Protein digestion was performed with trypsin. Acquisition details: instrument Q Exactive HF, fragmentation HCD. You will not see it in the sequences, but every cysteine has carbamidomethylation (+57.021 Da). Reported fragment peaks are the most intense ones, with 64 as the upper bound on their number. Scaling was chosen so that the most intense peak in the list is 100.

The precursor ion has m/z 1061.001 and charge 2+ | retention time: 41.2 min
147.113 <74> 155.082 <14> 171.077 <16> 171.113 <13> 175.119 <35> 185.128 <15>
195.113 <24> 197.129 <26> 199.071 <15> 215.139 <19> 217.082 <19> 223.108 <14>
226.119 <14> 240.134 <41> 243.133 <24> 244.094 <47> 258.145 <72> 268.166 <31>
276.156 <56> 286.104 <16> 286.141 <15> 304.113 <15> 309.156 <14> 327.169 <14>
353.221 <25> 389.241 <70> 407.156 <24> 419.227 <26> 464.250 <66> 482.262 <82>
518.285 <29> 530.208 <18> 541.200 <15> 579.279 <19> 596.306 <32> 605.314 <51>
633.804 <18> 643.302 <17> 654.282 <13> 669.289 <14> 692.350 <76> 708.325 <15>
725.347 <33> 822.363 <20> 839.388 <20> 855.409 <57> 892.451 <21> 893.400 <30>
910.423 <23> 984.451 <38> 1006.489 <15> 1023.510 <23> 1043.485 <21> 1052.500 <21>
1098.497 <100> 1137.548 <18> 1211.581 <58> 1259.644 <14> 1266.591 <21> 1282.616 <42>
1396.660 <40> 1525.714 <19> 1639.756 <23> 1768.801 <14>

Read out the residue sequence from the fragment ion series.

Since the precursor at m/z 1061.001 has charge 2+, its neutral mass is 2119.987 Da.

y ions read from the C-terminal end; the starting point is water plus a proton (19.018):
y1 147.113: +128.095 = K
y2 276.156: +129.043 = E
y3 389.241: +113.085 = L/I
y4 518.285: +129.044 = E
y5 605.314: +87.029 = S
y6 692.350: +87.036 = S
y7 855.409: +163.059 = Y
y8 984.451: +129.042 = E
y9 1098.497: +114.046 = N
y10 1211.581: +113.084 = L/I
y11 1282.616: +71.035 = A
y12 1396.660: +114.044 = N
y13 1525.714: +129.054 = E
y14 1639.756: +114.042 = N
y15 1768.801: +129.045 = E
MH+ - last y ion: 352.19 = a stretch of undetermined residues

Here is the b series, read from the N-terminus and starting from a proton (1.007):
b? 353.221: +352.214 = a stretch of undetermined residues
b? 482.262: +129.041 = E
b? 596.306: +114.044 = N
b? 725.347: +129.041 = E
b? 839.388: +114.041 = N
b? 910.423: +71.035 = A
b? 1023.510: +113.087 = L/I
b? 1137.548: +114.038 = N
b? 1266.591: +129.043 = E

So far the sequence reads <352.214>ENENALNEYSSELEK, with masses in place of the unread parts. L is written for L/I.

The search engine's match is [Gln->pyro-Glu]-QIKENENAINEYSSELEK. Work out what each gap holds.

The gap of 352.214 is [Gln->pyro-Glu]-QIK, calculated 352.211.
The whole peptide comes to 2119.991 Da, against 2119.987 measured.

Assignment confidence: high
Explained peaks:
| m/z | ion |
|---|---|
| 147.113 | y1 |
| 185.128 | int. AI |
| 197.129 | a2 |
| 199.071 | int. SE-H2O |
| 215.139 | int. EL-CO |
| 217.082 | int. SE |
| 243.133 | int. EL |
| 244.094 | int. EN |
| 258.145 | y2-H2O |
| 276.156 | y2 |
| 286.104 | int. SSE-H2O |
| 304.113 | int. SSE |
| 353.221 | b3 |
| 389.241 | y3 |
| 407.156 | int. NEY |
| 464.250 | b4-H2O |
| 482.262 | b4 |
| 518.285 | y4 |
| 579.279 | b5-NH3 |
| 596.306 | b5 |
| 605.314 | y5 |
| 633.804 | b11^2 |
| 692.350 | y6 |
| 708.325 | b6-NH3 |
| 725.347 | b6 |
| 822.363 | b7-NH3 |
| 839.388 | b7 |
| 855.409 | y7 |
| 893.400 | b8-NH3 |
| 910.423 | b8 |
| 984.451 | y8 |
| 1006.489 | b9-NH3 |
| 1023.510 | b9 |
| 1052.500 | p-NH3^2 |
| 1098.497 | y9 |
| 1137.548 | b10 |
| 1211.581 | y10 |
| 1266.591 | b11 |
| 1282.616 | y11 |
| 1396.660 | y12 |
| 1525.714 | y13 |
| 1639.756 | y14 |
| 1768.801 | y15 |